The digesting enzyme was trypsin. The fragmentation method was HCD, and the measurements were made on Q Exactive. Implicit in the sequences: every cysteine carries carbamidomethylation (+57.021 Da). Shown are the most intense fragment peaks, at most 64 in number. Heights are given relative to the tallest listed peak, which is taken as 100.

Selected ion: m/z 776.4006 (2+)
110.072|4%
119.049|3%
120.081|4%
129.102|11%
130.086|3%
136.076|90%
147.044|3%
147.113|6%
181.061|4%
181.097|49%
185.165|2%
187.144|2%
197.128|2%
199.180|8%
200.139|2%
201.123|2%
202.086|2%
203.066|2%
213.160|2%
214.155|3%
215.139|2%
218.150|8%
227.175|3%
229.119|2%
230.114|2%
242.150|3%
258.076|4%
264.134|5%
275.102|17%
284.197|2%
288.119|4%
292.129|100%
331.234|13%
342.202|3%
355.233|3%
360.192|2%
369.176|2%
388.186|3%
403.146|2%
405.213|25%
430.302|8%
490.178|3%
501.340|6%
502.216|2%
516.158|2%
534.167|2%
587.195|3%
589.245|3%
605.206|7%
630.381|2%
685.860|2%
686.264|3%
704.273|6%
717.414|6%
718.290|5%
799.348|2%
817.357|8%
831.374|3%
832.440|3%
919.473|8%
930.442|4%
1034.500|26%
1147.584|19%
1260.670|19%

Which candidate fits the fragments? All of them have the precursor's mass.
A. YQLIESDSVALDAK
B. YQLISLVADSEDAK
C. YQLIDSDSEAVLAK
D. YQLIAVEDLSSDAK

C fits best.

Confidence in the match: confident, 99%
Interpreted peaks: 292.129 -> b2; 136.076 -> imm(Y); 1034.500 -> y10; 405.213 -> b3; 1147.584 -> y11; 1260.670 -> y12; 275.102 -> b2-NH3; 331.234 -> y3; 129.102 -> y1-H2O; 430.302 -> y4; 919.473 -> y9; 218.150 -> y2; 199.180 -> int LI-CO; 717.414 -> y7; 147.113 -> y1; 501.340 -> y5; 264.134 -> a2; 288.119 -> int SEA; 130.086 -> y1-NH3; 832.440 -> y8; 342.202 -> int LID; 388.186 -> b3-NH3; 242.150 -> int QL; 355.233 -> int QLI; 214.155 -> int QL-CO; 227.175 -> int LI; 403.146 -> int DSEA; 185.165 -> int VL-CO; 229.119 -> int ID; 284.197 -> int AVL; 213.160 -> int VL; 630.381 -> y6; 201.123 -> y2-NH3; 200.139 -> y2-H2O; 685.860 -> y13-H2O++; 203.066 -> int DS